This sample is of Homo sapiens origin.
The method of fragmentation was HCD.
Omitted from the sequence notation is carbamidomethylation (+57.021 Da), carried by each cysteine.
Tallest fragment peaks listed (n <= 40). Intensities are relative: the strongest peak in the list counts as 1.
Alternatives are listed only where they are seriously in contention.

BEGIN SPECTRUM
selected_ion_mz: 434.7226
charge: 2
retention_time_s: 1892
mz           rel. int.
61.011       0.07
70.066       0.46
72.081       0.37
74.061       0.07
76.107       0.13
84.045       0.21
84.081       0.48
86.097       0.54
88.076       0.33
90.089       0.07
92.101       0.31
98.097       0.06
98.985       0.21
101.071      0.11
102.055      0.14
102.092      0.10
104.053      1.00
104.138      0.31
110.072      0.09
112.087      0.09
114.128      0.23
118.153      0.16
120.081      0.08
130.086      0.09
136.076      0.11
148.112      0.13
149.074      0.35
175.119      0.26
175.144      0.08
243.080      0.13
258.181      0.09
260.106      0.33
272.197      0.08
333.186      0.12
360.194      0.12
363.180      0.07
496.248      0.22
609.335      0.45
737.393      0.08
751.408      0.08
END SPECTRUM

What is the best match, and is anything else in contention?
MQLYSAR (confidence 0.98)

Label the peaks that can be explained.
84.05 [imm Q-NH3], 86.10 [imm L/I], 101.07 [imm Q], 104.05 [imm M], 112.09 [imm R-NH3], 136.08 [imm Y], 175.12 [y1], 243.08 [b2-NH3], 260.11 [b2], 333.19 [y3], 360.19 [y6-H2O^2+], 496.25 [y4], 609.34 [y5], 737.39 [y6]